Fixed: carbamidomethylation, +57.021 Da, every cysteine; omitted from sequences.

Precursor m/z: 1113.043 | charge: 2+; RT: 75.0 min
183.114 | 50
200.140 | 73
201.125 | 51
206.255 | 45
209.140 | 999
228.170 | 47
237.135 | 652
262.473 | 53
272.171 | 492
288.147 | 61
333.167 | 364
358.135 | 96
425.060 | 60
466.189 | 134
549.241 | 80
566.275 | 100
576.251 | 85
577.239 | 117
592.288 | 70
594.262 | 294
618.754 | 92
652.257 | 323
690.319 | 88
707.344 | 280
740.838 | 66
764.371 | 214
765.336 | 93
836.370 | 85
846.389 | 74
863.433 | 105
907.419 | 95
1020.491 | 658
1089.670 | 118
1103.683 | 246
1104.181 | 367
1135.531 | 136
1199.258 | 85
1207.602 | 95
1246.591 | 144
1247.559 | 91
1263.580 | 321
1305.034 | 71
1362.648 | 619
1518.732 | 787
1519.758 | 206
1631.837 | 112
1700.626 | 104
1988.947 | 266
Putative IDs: {"HVNNEIGVVQDIAAIGEMCR": "99%"}
Mods: only the fixed ones
Intensity explained: 70%
Cleavages seen: 13 of 19
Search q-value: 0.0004
Observed mass: 2224.071 Da
Termini: one end was not made by the enzyme
Residues the ladder does not order: H1-V2, N3-E5, G16-E17, M18-R20
Interpreted peaks: a(2) 209.140, b(2) 237.135, b(3)-H2O 333.167, int NNE 358.135, y(3) 466.189, b(5)-H2O 576.251, b(5)-NH3 577.239, b(5) 594.262, y(5) 652.257, b(6)-NH3 690.319, b(6) 707.344, b(7) 764.371, y(6) 765.336, y(7) 836.370, b(8) 863.433, y(8) 907.419, y(9) 1020.491, y(10) 1135.531, y(11) 1263.580, y(12) 1362.648, y(14) 1518.732, y(15) 1631.837, y(18) 1988.947

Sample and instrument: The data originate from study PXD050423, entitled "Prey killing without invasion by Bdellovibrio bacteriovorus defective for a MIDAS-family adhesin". Cleaved with trypsin. Instrument = Q Exactive; fragmentation = HCD.